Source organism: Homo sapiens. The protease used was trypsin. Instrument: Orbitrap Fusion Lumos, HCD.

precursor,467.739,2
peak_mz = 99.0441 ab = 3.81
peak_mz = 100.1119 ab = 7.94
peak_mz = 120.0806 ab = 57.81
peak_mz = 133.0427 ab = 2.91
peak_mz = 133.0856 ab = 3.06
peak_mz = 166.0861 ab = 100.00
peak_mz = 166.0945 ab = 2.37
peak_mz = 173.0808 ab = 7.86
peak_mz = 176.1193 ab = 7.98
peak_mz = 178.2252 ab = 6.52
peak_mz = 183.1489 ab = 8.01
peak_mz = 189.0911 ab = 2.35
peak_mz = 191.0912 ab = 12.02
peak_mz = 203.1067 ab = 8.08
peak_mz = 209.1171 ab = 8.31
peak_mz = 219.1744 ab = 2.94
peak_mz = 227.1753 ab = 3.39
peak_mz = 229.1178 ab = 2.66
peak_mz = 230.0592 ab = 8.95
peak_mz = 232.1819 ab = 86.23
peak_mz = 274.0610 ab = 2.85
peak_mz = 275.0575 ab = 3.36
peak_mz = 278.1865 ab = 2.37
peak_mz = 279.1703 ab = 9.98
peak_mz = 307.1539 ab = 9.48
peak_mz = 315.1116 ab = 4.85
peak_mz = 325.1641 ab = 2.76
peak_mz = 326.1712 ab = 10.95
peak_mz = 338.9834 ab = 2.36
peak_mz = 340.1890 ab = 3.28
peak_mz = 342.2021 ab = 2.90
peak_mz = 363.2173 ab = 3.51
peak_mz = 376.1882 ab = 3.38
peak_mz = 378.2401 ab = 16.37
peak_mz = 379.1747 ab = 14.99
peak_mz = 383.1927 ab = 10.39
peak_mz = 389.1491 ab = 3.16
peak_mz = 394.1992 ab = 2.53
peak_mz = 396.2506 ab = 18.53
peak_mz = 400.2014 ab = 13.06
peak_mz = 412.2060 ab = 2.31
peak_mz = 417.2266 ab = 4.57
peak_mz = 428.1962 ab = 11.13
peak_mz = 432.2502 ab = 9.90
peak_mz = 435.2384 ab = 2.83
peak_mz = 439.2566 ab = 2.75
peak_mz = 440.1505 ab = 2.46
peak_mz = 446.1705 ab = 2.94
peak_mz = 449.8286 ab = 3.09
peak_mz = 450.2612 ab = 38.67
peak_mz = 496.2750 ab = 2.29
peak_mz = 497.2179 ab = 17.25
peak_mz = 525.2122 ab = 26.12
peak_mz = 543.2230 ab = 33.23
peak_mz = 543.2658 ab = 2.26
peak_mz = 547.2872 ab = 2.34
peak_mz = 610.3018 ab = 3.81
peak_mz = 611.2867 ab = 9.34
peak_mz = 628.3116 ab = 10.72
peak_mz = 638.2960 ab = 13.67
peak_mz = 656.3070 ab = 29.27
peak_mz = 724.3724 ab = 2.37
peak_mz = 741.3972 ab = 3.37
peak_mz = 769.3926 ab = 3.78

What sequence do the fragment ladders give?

Precursor record: m/z 467.739 | charge 2+ | neutral mass 933.463 Da.

In the b series, reading runs from the N-terminus and begins at a proton (1.007):
b ion 315.1116: +314.1043 = a gap of unknown composition
b ion 428.1962: +113.0846 = L/I
b ion 543.2230: +115.0268 = D
b ion 656.3070: +113.0840 = L/I
b ion 769.3926: +113.0856 = L/I
Between the last b ion and the whole peptide (MH+ - H2O): 147.07 = F

Partial sequence: <314.1043>LDLLF. L = Leu or Ile.

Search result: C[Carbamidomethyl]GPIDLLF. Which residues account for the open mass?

C[Carbamidomethyl]GP weighs 314.105, for the gap of 314.1043.
Peptide mass: 933.463 Da (calculated).

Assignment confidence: fairly high, 95%
What each peak is: 120.0806 is imm F; 133.0427 is a1; 166.0861 is y1; 227.1753 is int(LL); 229.1178 is int(ID); 279.1703 is y2; 315.1116 is b3; 326.1712 is int(PID); 342.2021 is int(IDL); 383.1927 is int(GPID); 400.2014 is a4; 428.1962 is b4; 439.2566 is int(PIDL); 525.2122 is b5-H2O; 543.2230 is b5; 628.3116 is a6; 638.2960 is b6-H2O; 656.3070 is b6; 741.3972 is a7; 769.3926 is b7